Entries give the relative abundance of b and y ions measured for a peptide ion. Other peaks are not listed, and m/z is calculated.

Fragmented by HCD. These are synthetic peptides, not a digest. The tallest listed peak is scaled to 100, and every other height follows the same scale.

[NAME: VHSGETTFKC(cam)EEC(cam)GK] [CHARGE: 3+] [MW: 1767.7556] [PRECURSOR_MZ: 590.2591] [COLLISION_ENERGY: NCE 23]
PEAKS
237.135 = 39 b2+
324.167 = 2 b3+
364.165 = 4 y3+
630.273 = 6 y10++
703.306 = 4 b12++
723.305 = 10 y12++
766.821 = 100 y13++
782.281 = 6 y6+
835.351 = 2 y14++
859.394 = 4 b8+

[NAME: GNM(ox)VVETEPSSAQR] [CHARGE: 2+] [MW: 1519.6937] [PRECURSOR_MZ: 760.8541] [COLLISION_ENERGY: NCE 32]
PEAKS
172.072 = 8 b2+
175.119 = 6 y1+
303.178 = 3 y2+
319.107 = 72 b3+
374.215 = 3 y3+
418.175 = 26 b4+
461.247 = 3 y4+
517.244 = 6 b5+
548.279 = 3 y5+
645.331 = 94 y6+
774.374 = 23 y7+
875.422 = 57 y8+
1004.464 = 100 y9+
1103.533 = 99 y10+
1202.601 = 30 y11+

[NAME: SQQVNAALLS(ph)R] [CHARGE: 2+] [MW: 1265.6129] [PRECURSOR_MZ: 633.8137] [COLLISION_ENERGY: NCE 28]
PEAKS
175.119 = 20 y1+
216.098 = 100 b2+
342.117 = 14 y2+
344.156 = 75 b3+
443.225 = 33 b4+
455.201 = 18 y3+
568.285 = 24 y4+
628.305 = 16 b6+
639.323 = 42 y5+
710.360 = 23 y6+
824.403 = 66 y7+
923.471 = 37 y8+
1051.530 = 14 y9+

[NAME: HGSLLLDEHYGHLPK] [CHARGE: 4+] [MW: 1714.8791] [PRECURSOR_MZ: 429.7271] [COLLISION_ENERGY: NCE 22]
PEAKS
147.113 = 2 y1+
195.088 = 4 b2+
244.166 = 15 y2+
254.648 = 1 b5++
282.120 = 8 b3+
311.190 = 1 b6++
327.503 = 1 y8+++
357.250 = 3 y3+
365.845 = 3 y9+++
395.204 = 73 b4+
403.540 = 18 y10+++
426.230 = 8 y7++
441.235 = 4 y11+++
453.886 = 1 b12+++
490.751 = 12 y8++
508.288 = 53 b5+
548.265 = 76 y9++
604.807 = 100 y10++
621.372 = 3 b6+
661.349 = 8 y11++
680.326 = 1 b12++
714.393 = 4 y6+
736.399 = 4 b7+

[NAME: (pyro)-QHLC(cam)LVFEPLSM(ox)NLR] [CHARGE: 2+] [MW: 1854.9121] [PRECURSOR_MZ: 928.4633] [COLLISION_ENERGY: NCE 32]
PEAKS
175.119 = 6 y1+
249.098 = 81 b2+
288.203 = 3 y2+
362.182 = 60 b3+
402.246 = 3 y3+
522.213 = 100 b4+
549.281 = 2 y4+
554.268 = 1 b9++
635.297 = 64 b5+
636.313 = 15 y5+
734.365 = 32 b6+
749.397 = 2 y6+
846.450 = 44 y7+
881.434 = 7 b7+
975.493 = 17 y8+
1010.476 = 5 b8+
1107.529 = 1 b9+
1122.561 = 40 y9+
1221.630 = 21 y10+
1334.714 = 9 y11+
1494.744 = 7 y12+
1607.828 = 1 y13+

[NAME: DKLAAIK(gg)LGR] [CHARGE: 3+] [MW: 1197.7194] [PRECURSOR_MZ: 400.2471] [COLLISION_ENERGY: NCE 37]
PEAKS
175.119 = 28 y1+
232.140 = 44 y2+
244.129 = 13 b2+
294.185 = 3 y4++
345.224 = 100 y3+
357.213 = 11 b3+
428.250 = 11 b4+
499.287 = 22 b5+
587.362 = 41 y4+
612.372 = 7 b6+
700.446 = 4 y5+
771.484 = 8 y6+
842.521 = 4 y7+

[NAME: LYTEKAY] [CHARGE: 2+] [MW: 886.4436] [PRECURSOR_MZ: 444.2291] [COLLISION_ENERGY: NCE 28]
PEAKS
182.081 = 12 y1+
253.118 = 4 y2+
277.155 = 23 b2+
378.202 = 2 b3+
381.213 = 37 y3+
387.687 = 3 y6++
510.256 = 13 y4+
611.304 = 100 y5+
706.377 = 4 b6+
774.367 = 37 y6+

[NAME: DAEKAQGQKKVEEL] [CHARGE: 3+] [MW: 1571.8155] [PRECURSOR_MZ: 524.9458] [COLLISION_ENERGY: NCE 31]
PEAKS
132.102 = 64 y1+
187.071 = 64 b2+
261.145 = 14 y2+
316.114 = 14 b3+
465.766 = 7 y8++
515.246 = 14 b5+
542.791 = 14 b10++
565.314 = 43 y10++
592.325 = 21 b11++
617.350 = 14 y5+
629.362 = 71 y11++
643.305 = 14 b6+
656.846 = 57 b12++
693.883 = 100 y12++
721.368 = 71 b13++
729.402 = 14 y13++
745.445 = 14 y6+

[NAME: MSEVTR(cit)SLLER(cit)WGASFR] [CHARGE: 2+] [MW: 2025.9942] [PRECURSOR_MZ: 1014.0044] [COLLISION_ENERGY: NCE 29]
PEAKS
175.119 = 18 y1+
219.080 = 7 b2+
322.187 = 16 y2+
348.122 = 57 b3+
409.219 = 30 y3+
447.191 = 38 b4+
480.257 = 21 y4+
537.278 = 88 y5+
548.238 = 23 b5+
705.324 = 7 b6+
723.357 = 100 y6+
880.442 = 42 y7+
905.440 = 4 b8+
1009.485 = 79 y8+
1122.569 = 74 y9+
1235.653 = 31 y10+
1304.651 = 5 b11+
1322.685 = 88 y11+
1479.770 = 15 y12+
1580.818 = 16 y13+

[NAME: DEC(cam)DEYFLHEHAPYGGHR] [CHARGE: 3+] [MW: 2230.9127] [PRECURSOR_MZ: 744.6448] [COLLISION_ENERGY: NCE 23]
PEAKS
175.119 = 9 y1+
245.077 = 40 b2+
343.672 = 20 y6++
379.191 = 7 y7++
405.107 = 25 b3+
447.720 = 5 y8++
512.241 = 9 y9++
520.134 = 14 b4+
580.771 = 32 y10++
589.284 = 3 y5+
637.313 = 22 y11++
649.177 = 15 b5+
686.337 = 74 y6+
710.847 = 50 y12++
738.280 = 36 b11++
757.374 = 17 y7+
773.799 = 75 b12++
792.379 = 61 y13++
812.240 = 7 b6+
822.325 = 2 b13++
856.900 = 45 y14++
894.433 = 3 y8+
914.414 = 87 y15++
959.309 = 5 b7+
994.429 = 100 y16++
1023.476 = 2 y9+
1029.408 = 9 b17++
1072.393 = 3 b8+
1209.452 = 3 b9+
1546.590 = 2 b12+

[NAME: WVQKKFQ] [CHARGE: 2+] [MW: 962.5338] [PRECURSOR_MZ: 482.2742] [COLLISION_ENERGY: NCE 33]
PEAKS
147.076 = 62 y1+
286.155 = 38 b2+
294.145 = 37 y2+
389.235 = 22 y6++
414.214 = 6 b3+
422.240 = 82 y3+
550.335 = 63 y4+
678.393 = 100 y5+
777.462 = 62 y6+
817.472 = 14 b6+